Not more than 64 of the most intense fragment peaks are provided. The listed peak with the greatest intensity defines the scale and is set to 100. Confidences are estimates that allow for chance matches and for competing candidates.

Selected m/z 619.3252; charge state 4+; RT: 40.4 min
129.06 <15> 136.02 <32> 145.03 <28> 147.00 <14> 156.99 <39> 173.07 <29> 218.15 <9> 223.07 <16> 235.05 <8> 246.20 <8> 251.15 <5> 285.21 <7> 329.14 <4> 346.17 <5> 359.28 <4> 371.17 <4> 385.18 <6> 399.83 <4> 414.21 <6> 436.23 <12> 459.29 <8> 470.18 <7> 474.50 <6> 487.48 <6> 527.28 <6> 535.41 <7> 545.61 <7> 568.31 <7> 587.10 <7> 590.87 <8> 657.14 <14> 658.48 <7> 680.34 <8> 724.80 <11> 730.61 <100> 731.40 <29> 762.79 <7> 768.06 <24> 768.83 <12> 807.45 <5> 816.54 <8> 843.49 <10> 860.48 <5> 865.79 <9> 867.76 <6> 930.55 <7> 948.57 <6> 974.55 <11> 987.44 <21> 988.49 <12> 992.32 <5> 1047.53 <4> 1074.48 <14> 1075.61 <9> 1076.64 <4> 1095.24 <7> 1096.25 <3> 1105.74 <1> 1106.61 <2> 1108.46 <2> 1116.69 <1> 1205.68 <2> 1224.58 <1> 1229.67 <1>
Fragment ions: y1 (147.00) | y2 (218.15) | y3 (346.17) | y4 (459.29) | y6 (657.14) | y8 (948.57) | y10 (1205.68) | y18^2+ (1095.24) | y18^3+ (730.61) | y19^3+ (768.06) | b2 (173.07) | y1-H2O (129.06) | y8-H2O (930.55) | y11-H2O^2+ (658.48) | a2 (145.03) | imm(Y) (136.02)
Best hit: TALPNMNRENKEQYQVVIQAK [0.99]
PTMs: none; Precursor mass error: -1.2 ppm; Bond coverage: 9 of 20; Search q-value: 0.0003; From protein: Cadherin-10 (Cdh10, P70408)

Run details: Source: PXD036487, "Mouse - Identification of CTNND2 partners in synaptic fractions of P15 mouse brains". Sampled organism(s): Mus musculus. Sample conditions: strain: Swiss; material: brain synaptic membrane fraction; time: postnatal day 15. The sample was digested using trypsin. These are HCD spectra acquired on Orbitrap Fusion. Low-resolution MS/MS; allow 0.5 m/z on fragment masses.